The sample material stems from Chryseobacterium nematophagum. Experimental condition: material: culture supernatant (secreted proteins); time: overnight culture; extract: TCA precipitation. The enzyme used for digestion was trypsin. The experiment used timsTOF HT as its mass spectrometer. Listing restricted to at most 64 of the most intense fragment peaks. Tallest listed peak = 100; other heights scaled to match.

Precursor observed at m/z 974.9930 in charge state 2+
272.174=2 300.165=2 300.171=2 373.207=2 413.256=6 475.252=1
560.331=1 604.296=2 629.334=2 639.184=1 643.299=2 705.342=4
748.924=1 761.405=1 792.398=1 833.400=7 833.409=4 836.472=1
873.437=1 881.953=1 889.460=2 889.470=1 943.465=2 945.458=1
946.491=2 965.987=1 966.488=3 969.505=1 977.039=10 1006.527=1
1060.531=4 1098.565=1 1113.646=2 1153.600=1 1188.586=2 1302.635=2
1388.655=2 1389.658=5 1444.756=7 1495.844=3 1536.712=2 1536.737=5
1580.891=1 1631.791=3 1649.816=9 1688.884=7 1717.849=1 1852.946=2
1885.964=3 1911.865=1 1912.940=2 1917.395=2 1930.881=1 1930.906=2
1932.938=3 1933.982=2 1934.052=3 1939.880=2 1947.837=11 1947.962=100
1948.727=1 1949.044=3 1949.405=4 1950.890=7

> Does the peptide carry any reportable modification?
Negative.

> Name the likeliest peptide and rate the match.
#1 WLLFSNQNIQTEEQAK, probability 0.99

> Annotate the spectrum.
475.252 -> y4, 604.296 -> y5 +E, 705.342 -> y6 +T, 833.400 -> y7 +Q, 946.491 -> y8 +I, 1060.531 -> y9 +N, 1188.586 -> y10 +Q, 1302.635 -> y11 +N, 1389.658 -> y12 +S, 1536.737 -> y13 +F, 1649.816 -> y14 +L, 881.953 -> y15^2 +L, 300.171 -> b2 +WL, 413.256 -> b3 +L, 560.331 -> b4 +F, 761.405 -> b6 +SN, 889.460 -> b7 +Q, 643.299 -> y11-17^2, 1631.791 -> y14-18, 873.437 -> y15-17^2, 1098.565 -> b9-18, 272.174 -> a2, 965.987 -> prec-18^2, 966.488 -> prec-17^2

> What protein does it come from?
Trigger factor (D1631_06480, A0A3M7LB21), residues 320 to 335.

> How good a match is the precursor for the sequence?
Calculated m/z 974.9918 implies an error of +1.2 ppm.

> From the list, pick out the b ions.
b2, b3, b4, b6 and b7.

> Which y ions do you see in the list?
y4, y5, y6, y7, y8, y9, y10, y11, y12, y13, y14 and y15.